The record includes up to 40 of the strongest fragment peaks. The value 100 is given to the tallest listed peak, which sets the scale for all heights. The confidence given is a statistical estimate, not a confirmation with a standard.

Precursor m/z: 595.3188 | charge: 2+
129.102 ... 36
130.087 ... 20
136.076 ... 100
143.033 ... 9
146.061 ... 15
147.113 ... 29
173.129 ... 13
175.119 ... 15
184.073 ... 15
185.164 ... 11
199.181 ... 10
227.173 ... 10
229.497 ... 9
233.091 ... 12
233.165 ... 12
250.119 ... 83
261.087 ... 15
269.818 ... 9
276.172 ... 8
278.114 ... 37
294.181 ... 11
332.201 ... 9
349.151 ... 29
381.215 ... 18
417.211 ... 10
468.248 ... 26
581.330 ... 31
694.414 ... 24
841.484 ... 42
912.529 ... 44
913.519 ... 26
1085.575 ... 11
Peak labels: y1 +K at 147.113, y2 +F at 294.181, y3 +S at 381.215, y4 +S at 468.248, y5 +L at 581.330, y6 +I at 694.414, y7 +F at 841.484, y8 +A at 912.529, b2 +NY at 278.114, b3 +A at 349.151, y1-H2O at 129.102, y1-NH3 at 130.087, y2-H2O at 276.172, b2-NH3 at 261.087, a2 at 250.119, imm Y at 136.076
Match: NYAFILSSFK
Chance of being right: 99%
Formula: C58H84N12O15
Calculated monoisotopic mass: 1188.6179 Da
Matched intensity: 74%
Cleavages seen: 8 of 9
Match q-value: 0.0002

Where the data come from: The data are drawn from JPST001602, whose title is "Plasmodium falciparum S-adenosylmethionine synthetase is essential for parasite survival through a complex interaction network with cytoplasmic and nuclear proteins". Recorded for this sample: organism: Plasmodium falciparum; strain: NF54; extract: streptavidin pull-down of biotinylated proteins; method: nanoLC-MS/MS Orbitrap Exploris 480 DDA positive mode. The digesting enzyme was trypsin. Fragmentation by HCD.